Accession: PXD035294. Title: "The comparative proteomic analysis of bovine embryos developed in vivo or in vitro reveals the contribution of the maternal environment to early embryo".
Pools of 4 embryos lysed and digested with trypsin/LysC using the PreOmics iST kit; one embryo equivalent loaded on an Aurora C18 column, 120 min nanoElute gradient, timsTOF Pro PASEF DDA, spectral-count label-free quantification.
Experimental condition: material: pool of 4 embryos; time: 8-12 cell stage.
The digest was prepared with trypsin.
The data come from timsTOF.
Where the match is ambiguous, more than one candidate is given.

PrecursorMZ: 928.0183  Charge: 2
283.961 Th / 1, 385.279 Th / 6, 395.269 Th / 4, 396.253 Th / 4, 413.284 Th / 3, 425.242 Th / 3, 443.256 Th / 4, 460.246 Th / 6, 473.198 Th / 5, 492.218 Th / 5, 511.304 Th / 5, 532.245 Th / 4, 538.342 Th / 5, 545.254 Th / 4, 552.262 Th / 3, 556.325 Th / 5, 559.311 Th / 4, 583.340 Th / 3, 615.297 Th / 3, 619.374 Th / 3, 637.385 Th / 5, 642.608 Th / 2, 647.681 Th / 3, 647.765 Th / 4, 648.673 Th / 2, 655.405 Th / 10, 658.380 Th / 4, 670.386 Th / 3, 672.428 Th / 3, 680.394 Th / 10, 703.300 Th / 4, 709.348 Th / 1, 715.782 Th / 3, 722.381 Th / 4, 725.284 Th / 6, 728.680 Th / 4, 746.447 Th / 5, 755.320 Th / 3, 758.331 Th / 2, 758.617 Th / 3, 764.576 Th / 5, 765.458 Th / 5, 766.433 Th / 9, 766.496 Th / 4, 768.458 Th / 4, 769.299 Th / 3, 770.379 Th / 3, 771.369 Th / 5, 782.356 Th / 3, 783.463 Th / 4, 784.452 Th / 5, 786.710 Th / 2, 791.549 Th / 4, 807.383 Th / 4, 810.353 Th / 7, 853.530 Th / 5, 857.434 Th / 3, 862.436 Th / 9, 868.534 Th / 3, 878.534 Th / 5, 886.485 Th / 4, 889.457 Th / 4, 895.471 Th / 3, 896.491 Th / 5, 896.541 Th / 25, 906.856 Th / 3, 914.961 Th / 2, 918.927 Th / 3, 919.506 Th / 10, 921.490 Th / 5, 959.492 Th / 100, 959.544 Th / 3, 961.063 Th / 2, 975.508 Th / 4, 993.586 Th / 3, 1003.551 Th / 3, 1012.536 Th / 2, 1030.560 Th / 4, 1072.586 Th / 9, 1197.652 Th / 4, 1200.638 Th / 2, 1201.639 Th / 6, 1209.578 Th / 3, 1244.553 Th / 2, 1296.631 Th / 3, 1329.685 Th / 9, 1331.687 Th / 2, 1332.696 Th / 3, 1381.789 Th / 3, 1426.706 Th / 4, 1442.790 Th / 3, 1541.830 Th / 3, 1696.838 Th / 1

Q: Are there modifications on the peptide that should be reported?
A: Reportable modification: yes; oxidation on M11.

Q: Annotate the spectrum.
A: 460.246 y4; 559.311 y5 +V; 658.380 y6 +V; 862.436 y8 +GM[Oxidation]; 959.492 y9 +P; 1072.586 y10 +I; 1200.638 y11 +Q; 1329.685 y12 +E; 1442.790 y13 +L; 1541.830 y14 +V; 655.405 b6; 783.463 b7 +Q; 896.541 b8 +I; 993.586 b9 +P; 1197.652 b11 +GM[Oxidation]; 395.269 b4-H2O; 637.385 b6-H2O; 765.458 b7-H2O; 766.433 b7-NH3; 878.534 b8-H2O; 919.506 parent-NH3++

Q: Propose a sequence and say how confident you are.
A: VLTVLEQIPGM[Oxidation]VVVADR (firm, 99%)

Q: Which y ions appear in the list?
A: y4, y5, y6, y8, y9, y10, y11, y12, y13 and y14.

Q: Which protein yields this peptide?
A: Putative phospholipase B-like 2 (PLBD2, Q2KIY5), residues 397 to 413.

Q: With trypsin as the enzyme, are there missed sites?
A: The peptide contains none.